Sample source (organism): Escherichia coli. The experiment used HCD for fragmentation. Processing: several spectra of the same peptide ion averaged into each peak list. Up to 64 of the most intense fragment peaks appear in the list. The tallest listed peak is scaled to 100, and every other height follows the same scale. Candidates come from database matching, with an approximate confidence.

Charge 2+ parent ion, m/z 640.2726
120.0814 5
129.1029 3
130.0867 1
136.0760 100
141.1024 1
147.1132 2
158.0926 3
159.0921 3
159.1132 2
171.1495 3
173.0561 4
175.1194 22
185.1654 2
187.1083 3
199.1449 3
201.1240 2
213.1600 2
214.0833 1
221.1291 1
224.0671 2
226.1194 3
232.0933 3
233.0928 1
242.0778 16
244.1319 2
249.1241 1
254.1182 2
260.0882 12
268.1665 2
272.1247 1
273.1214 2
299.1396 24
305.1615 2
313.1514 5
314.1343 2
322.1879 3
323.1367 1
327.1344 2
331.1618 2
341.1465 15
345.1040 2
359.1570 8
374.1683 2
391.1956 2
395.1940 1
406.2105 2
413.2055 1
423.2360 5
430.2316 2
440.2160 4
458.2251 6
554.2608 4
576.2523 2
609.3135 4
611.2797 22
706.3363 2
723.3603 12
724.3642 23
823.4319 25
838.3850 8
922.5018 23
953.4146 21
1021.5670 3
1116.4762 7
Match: YYDDNWTFR (confidence 99%)
Modifications: none
Molecular formula: C60H74N14O18
Theoretical neutral mass: 1278.5306 Da
Cleavages seen: 8 of 8
Protein's organism: Escherichia coli
Order not fixed by the main ion series: none
What each peak is:
120.0814  F immonium
136.0760  Y immonium
158.0926  y1-NH3
159.0921  W immonium
175.1194  y1
221.1291  internal-TF-CO
249.1241  internal-TF
299.1396  a2
305.1615  y4²⁺
322.1879  y2
327.1344  b2
345.1040  internal-DDN
406.2105  y3-NH3
423.2360  y3
609.3135  y4
706.3363  y5-NH3
723.3603  y5
838.3850  y6
953.4146  y7
1116.4762  y8